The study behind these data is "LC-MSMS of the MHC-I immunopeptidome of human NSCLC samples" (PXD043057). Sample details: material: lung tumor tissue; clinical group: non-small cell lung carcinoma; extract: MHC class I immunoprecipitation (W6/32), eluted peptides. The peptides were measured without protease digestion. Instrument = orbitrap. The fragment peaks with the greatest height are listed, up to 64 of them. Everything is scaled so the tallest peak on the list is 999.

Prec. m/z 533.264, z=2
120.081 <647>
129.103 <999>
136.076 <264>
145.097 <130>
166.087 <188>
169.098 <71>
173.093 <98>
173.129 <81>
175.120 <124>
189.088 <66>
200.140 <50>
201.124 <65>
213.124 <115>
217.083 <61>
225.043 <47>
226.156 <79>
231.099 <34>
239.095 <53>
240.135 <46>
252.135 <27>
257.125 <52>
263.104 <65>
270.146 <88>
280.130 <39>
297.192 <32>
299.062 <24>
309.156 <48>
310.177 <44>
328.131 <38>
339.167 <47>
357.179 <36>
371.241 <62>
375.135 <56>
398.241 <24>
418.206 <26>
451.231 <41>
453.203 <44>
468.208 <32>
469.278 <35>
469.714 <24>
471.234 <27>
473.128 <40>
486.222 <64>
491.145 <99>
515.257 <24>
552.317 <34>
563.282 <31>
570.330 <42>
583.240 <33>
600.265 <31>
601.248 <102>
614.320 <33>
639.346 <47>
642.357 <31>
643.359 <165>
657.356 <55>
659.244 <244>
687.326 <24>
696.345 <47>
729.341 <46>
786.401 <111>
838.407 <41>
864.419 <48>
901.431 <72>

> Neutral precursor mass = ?
It comes to 1064.513 Da, via (m/z − 1.00728) × 2.

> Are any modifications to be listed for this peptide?
No, none to report.

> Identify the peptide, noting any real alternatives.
{"TAKPATSENF": "near certain"}

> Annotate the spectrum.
{"y1": 166.087, "y2": 280.130, "b2": 173.093, "b4": 398.241, "b5": 469.278, "b6": 570.330, "b7": 657.356, "b8": 786.401, "y2-NH3": 263.104, "b6-H2O": 552.317, "b7-H2O": 639.346, "a2": 145.097, "int PAT-H2O": 252.135, "int PAT": 270.146, "int AKP": 297.192, "int PATS": 357.179, "int PATSE": 486.222, "int PATSEN": 600.265, "imm. F": 120.081}

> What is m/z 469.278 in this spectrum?
Identity of m/z 469.278: b5 - the first 5 residues (TAKPA), charge 1+.

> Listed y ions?
y1 and y2.

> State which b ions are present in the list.
b2, b4, b5, b6, b7 and b8.